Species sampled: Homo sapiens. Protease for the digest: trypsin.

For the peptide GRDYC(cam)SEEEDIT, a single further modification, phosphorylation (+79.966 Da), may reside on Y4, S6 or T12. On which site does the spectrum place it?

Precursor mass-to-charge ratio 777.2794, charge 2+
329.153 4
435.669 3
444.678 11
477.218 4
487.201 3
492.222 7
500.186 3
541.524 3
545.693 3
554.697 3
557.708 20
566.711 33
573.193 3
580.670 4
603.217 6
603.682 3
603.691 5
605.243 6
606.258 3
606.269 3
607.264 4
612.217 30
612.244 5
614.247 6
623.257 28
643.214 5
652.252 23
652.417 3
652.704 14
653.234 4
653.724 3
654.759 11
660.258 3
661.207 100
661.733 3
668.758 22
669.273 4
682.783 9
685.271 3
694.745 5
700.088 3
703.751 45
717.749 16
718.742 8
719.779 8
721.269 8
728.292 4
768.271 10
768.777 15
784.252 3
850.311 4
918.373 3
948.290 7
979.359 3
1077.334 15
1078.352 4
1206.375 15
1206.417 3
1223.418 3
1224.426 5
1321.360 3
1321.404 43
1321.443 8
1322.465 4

Result: site S6, GRDYC(cam)S(ph)EEEDIT. The evidence from b4 at 492.222 and b5 at 652.252 fits S6 and not Y4. The observation of b10++ at 661.207, b11++ at 717.749 and b10 at 1321.404 is consistent with S6 and inconsistent with T12.

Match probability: 0.99
Ion assignments: 329.153 (b3), 477.218 (y4), 487.201 (EEDI internal), 492.222 (b4), 554.697 (b9-H3PO4++), 603.691 (b9++), 606.258 (y5), 612.217 (b10-H3PO4++), 652.252 (b5), 661.207 (b10++), 668.758 (b11-H3PO4++), 717.749 (b11++), 721.269 (b6-H3PO4), 728.292 (precursor-H3PO4++), 768.271 (precursor-H2O++), 768.777 (precursor-H2O++ 13C), 850.311 (b7-H3PO4), 948.290 (b7), 979.359 (b8-H3PO4), 1077.334 (b8), 1206.375 (b9), 1223.418 (b10-H3PO4), 1321.404 (b10)